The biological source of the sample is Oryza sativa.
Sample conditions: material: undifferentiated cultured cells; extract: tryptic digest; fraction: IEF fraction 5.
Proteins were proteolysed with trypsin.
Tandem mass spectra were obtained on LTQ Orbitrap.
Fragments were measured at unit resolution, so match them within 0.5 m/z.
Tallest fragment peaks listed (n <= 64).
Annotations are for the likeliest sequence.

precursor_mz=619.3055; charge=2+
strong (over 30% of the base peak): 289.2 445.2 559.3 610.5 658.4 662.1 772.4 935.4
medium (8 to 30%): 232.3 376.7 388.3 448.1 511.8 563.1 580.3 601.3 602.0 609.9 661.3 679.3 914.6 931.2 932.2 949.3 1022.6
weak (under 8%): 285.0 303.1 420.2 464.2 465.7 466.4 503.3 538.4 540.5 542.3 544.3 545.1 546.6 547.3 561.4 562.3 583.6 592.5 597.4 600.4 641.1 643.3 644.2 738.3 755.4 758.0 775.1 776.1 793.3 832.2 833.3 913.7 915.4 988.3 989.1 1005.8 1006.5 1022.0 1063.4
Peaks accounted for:
y2 +GR 232.3
y3 +G 289.2
y4 +V 388.3
y5 +G 445.2
y6 +N 559.3
y7 +V 658.4
y8 +N 772.4
y9 +Y 935.4
y10 +S 1022.6
y10²⁺ 511.8
y11²⁺ +A 547.3
b4 303.1
b6 +YN 580.3
b7 +V 679.3
b8 +N 793.3
b10 +GV 949.3
b11 +G 1006.5
b12 +G 1063.4
y6-NH3 542.3
y8-NH3 755.4
b4-H2O 285.0
b5-H2O 448.1
b6-H2O 562.3
b6-NH3 563.1
b7-H2O 661.3
b9-NH3 833.3
b11-H2O 988.3
parent-H2O²⁺ 610.5
Plausible peptides:
#1 SGASYNVNGVGGR 99%
Modifications: none
Chemical formula: C50H80N18O19
Intensity explained: 69%
Cleavages seen: 11 of 12
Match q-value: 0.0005
Observed mass: 1236.596 Da